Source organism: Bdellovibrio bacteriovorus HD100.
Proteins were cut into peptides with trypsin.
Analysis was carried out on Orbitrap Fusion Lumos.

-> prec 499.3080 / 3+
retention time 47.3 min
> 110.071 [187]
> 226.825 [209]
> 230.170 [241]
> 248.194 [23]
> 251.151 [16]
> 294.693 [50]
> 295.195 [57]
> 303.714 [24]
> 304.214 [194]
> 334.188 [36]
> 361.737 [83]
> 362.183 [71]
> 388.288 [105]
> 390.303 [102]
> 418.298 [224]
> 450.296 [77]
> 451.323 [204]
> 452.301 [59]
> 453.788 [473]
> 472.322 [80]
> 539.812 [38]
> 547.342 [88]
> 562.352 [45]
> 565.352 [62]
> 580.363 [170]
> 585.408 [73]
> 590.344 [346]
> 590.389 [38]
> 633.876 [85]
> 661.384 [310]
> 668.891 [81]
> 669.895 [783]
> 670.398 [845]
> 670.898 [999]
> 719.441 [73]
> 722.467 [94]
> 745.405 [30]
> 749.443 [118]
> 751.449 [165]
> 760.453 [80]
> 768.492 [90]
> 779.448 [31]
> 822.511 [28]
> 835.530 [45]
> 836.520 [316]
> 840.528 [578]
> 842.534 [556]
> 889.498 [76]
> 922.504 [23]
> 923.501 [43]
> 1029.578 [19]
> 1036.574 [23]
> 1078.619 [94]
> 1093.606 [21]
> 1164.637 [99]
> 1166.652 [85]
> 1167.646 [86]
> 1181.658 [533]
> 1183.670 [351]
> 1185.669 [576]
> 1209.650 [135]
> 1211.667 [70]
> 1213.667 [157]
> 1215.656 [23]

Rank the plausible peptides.
(tmtpro)-LGDAVEK(tmtpro)R
P(correct): 0.95
Other candidates: none found

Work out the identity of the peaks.
y2^2	304.21
a1	390.30
b1	418.30
y5^2	453.79
y7^2	539.81
a3	562.35
b3	590.34
y2-NH3	590.39
b4	661.38
y3-NH3	719.44
b5	760.45
y4	835.53
b6	889.50
y7	1078.62

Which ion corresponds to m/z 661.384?
mz=661.384; ion=b4; description=the first 4 residues (LGDA), charge 1+

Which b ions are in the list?
b1, b3, b4, b5 and b6.

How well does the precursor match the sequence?
The calculated m/z is 499.3078, so the error is +0.4 ppm.